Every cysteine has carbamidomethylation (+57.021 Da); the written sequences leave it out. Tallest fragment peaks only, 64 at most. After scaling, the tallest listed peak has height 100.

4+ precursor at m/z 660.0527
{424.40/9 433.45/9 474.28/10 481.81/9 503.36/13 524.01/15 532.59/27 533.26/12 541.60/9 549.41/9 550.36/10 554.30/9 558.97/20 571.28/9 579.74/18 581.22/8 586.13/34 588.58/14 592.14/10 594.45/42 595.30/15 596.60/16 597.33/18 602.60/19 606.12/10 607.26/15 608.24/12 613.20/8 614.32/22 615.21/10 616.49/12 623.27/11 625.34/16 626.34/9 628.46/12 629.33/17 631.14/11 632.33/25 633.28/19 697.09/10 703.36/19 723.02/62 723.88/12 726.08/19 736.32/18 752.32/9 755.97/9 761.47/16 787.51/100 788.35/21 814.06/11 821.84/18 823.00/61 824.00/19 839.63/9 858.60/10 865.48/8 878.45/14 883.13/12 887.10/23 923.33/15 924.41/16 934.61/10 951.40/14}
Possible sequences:
- GHNGQLEEQAEEQAREQAEEQAR (99%)
Modifications: none | Elemental formula: C104H165N37O44 | Calculated mass: 2636.1811 Da | Error: +0.2 ppm | Backbone bonds with an ion: 12 of 22 | Neutral mass: 2636.182 Da | Residues whose order the peaks leave open: G1-L6, E12-Q13, E16-Q17, E20-R23
Annotation: y(4) = 503.36; y(5) = 632.33; y(6) = 703.36; y(10)++ = 594.45; y(12)++ = 723.02; y(13)++ = 787.51; y(14)++ = 823.00; y(15)++ = 887.10; b(6) = 607.26; b(7) = 736.32; b(8) = 865.48; b(13)++ = 726.08; b(14)++ = 761.47; b(15)++ = 839.63

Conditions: The sample is from Trypanosoma cruzi Dm28c. The sample: strain: Dm28c; genotype: wild type. Enzyme used for proteolysis: trypsin. Run on LTQ Orbitrap XL ETD. Low-resolution MS/MS; allow 0.5 m/z on fragment masses.